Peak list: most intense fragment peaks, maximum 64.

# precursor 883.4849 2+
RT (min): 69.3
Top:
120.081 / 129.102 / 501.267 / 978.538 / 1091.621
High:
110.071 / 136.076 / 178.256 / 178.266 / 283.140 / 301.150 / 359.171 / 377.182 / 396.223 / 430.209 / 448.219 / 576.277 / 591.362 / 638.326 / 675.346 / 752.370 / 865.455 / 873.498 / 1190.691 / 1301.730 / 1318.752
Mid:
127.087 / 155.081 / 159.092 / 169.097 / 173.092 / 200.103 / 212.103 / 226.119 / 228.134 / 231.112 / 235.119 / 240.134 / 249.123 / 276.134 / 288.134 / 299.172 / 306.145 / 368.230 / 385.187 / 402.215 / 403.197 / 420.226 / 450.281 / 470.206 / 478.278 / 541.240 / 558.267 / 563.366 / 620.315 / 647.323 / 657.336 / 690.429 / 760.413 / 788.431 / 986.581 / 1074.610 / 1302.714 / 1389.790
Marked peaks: 501.267 y5, 638.326 y6 +H, 752.370 y7 +N, 865.455 y8 +L, 978.538 y9 +I, 1091.621 y10 +I, 1190.691 y11 +V, 1318.752 y12 +Q, 1389.790 y13 +A, 276.134 b3 +AGF, 377.182 b4 +T, 448.219 b5 +A, 576.277 b6 +Q, 675.346 b7 +V, 788.431 b8 +I, 620.315 y6-18, 1301.730 y12-17, 359.171 b4-18, 430.209 b5-18, 558.267 b6-18, 657.336 b7-18, 420.226 a5, 127.087 internal-PG-28, 155.081 internal-PG, 173.092 internal-TA, 200.103 internal-AQ, 228.134 internal-QV, 231.112 internal-FT-18, 235.119 internal-HP, 249.123 internal-FT, 283.140 internal-PGQ, 288.134 internal-GFT-18, 299.172 internal-AQV, 301.150 internal-TAQ, 306.145 internal-GFT, 396.223 internal-PGQI, 478.278 internal-ILNH, 110.071 H immonium, 120.081 F immonium
First choice: AGFTAQVIILNHPGQIS
Conf.: 0.99
Modified residues: none; Elemental formula: C80H128N22O23; Calculated mass: 1764.9523 Da; Matched intensity: 72%; Bond coverage: 10 of 16; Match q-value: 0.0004

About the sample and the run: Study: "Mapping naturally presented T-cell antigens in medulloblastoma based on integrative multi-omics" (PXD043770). Sample source (organism): Homo sapiens. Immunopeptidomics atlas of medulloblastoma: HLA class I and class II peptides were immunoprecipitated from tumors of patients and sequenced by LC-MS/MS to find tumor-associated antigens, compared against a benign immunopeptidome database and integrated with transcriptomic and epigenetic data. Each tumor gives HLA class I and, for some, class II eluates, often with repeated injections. Which protease was used? None; the peptides were measured undigested. Instrument used: Orbitrap Fusion Lumos. Fragmentation used: HCD.